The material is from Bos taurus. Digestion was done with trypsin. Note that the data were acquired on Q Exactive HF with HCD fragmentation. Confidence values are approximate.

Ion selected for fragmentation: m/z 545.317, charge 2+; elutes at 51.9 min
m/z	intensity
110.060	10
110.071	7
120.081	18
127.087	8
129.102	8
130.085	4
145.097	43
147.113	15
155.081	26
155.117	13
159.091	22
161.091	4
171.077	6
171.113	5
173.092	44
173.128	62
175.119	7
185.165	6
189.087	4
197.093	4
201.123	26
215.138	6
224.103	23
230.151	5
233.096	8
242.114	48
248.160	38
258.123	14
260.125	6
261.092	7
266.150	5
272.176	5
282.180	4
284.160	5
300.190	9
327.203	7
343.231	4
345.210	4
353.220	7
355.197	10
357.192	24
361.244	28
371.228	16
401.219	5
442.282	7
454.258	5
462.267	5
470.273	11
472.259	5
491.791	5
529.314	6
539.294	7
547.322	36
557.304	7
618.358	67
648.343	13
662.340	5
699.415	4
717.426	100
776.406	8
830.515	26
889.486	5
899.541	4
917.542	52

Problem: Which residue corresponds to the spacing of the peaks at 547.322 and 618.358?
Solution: Gap 71.036: alanine (A), residue mass 71.037.

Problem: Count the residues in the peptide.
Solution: 10 amino acid residues.

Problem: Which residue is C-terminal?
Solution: Lysine (K)

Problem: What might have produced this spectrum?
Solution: ATSIVAWLTK
How sure: near certain
Alternatives: none in contention

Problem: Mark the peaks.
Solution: y6 at 717.426 | y5 at 618.358 | int. SI-CO at 173.128 | y8 at 917.542 | b3-H2O at 242.114 | b2 at 173.092 | a2 at 145.097 | y2 at 248.160 | y4 at 547.322 | y3 at 361.244 | b2-H2O at 155.081 | int. SI at 201.123 | y7 at 830.515 | int. VAW at 357.192 | Imm-W at 159.091 | int. SIVA at 371.228 | y1 at 147.113 | int. AW at 258.123 | int. IVAW at 470.273 | b4-H2O at 355.197 | int. SIV at 300.190 | y1-H2O at 129.102 | y4-H2O at 529.314 | b3 at 260.125 | int. LT at 215.138 | int. TS-H2O at 171.077 | y2-H2O at 230.151 | int. VA at 171.113 | b5-H2O at 454.258 | int. WLT at 401.219 | int. TS at 189.087 | y3-H2O at 343.231 | y8-H2O at 899.541 | int. TS-CO at 161.091 | y1-NH3 at 130.085 | y6-H2O at 699.415 | int. SIV-H2O at 282.180